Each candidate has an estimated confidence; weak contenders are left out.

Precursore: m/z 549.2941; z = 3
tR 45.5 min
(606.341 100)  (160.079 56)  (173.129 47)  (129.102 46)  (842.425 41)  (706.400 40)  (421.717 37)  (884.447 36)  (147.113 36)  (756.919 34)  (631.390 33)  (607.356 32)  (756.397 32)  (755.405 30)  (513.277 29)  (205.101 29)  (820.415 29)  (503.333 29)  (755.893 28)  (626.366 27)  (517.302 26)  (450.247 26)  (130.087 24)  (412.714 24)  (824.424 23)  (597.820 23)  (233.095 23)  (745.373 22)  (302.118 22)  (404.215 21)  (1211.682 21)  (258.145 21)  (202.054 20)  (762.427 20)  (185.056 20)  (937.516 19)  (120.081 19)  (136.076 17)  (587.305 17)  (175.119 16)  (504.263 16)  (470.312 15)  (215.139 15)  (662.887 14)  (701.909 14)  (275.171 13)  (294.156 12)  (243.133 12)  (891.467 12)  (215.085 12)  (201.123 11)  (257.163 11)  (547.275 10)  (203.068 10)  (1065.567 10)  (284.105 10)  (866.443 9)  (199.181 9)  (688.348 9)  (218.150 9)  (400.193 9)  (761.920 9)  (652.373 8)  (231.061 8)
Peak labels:
147.11 y1 +K
503.33 y4 +SLR
631.39 y5 +Q
762.43 y6 +M
891.47 y7 +E
400.19 b3 +NRE
513.28 b4 +L
626.37 b5 +L
755.41 b6 +E
884.45 b7 +E
129.10 y1-H2O
130.09 y1-NH3
866.44 b7-H2O
Leading candidate: NRELLEEMQSLRK (very high)
Mods: none | Precursor error: -0.8 ppm | Share of listed intensity explained: 23% | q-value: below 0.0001 | Precursor neutral mass: 1644.860 Da

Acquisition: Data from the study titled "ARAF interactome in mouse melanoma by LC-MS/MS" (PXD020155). Material from Mus musculus was analysed. Experimental condition: strain: NRAS-mutated mouse melanoma cells; material: cultured melanoma cells; medium: HAM F-12 with 10% fetal bovine serum; extract: anti-ARAF immunoprecipitation, on-bead tryptic digest. Enzymatic digestion was performed using trypsin. Acquisition details: instrument Q Exactive HF-X, fragmentation HCD.